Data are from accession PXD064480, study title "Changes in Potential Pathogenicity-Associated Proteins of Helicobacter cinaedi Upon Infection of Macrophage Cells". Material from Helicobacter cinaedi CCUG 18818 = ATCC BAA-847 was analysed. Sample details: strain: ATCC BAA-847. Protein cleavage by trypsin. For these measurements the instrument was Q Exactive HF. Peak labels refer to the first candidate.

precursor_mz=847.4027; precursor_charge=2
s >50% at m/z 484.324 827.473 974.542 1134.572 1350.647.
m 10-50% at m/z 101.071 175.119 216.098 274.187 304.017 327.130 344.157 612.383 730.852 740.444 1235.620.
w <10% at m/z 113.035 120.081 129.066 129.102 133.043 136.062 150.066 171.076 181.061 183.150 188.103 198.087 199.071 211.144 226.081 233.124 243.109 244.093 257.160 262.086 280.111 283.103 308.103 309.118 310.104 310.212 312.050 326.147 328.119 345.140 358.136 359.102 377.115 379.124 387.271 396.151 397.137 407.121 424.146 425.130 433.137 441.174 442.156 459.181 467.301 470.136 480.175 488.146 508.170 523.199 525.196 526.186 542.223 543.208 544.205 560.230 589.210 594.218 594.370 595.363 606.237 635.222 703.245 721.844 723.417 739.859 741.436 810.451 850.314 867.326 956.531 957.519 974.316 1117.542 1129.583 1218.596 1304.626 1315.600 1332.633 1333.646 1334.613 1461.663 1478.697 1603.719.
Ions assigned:
175.119	y1
274.187	y2
387.271	y3
484.324	y4
612.383	y5
740.444	y6
827.473	y7
974.542	y8
1134.572	y9
1235.620	y10
1350.647	y11
1478.697	y12
739.859	y12++
216.098	b2
344.157	b3
459.181	b4
560.230	b5
867.326	b7
257.160	y2-NH3
467.301	y4-NH3
723.417	y6-NH3
810.451	y7-NH3
956.531	y8-H2O
957.519	y8-NH3
1117.542	y9-NH3
1218.596	y10-NH3
1332.633	y11-H2O
730.852	y12-H2O++
198.087	b2-H2O
199.071	b2-NH3
326.147	b3-H2O
327.130	b3-NH3
441.174	b4-H2O
442.156	b4-NH3
542.223	b5-H2O
543.208	b5-NH3
188.103	a2
183.150	PI-CO internal
211.144	PI internal
243.109	NQ internal
244.093	QN[Deamidated] internal
262.086	TC[Carbamidomethyl] internal
310.212	PIV internal
345.140	QN[Deamidated]T internal
358.136	NQN[Deamidated] internal
359.102	N[Deamidated]TC[Carbamidomethyl]-H2O internal
377.115	N[Deamidated]TC[Carbamidomethyl] internal
523.199	C[Carbamidomethyl]FSQ internal
101.071	Q immonium
120.081	F immonium
133.043	C(cam) immonium
1333.646	y11-H2O isotope
Best match: TNQN[Deamidated]TC[Carbamidomethyl]FSQQPIVR
Estimated probability: 0.99
Molecular formula: C70H112N22O25S
Monoisotopic mass: 1692.7890 Da
Precursor error: +1.1 ppm
Bond coverage: 12 of 13
Protein: Multifunctional fusion protein (rpoB, A0ABN0B7Z4)
Protein positions: 770-783
Neutral mass: 1692.791 Da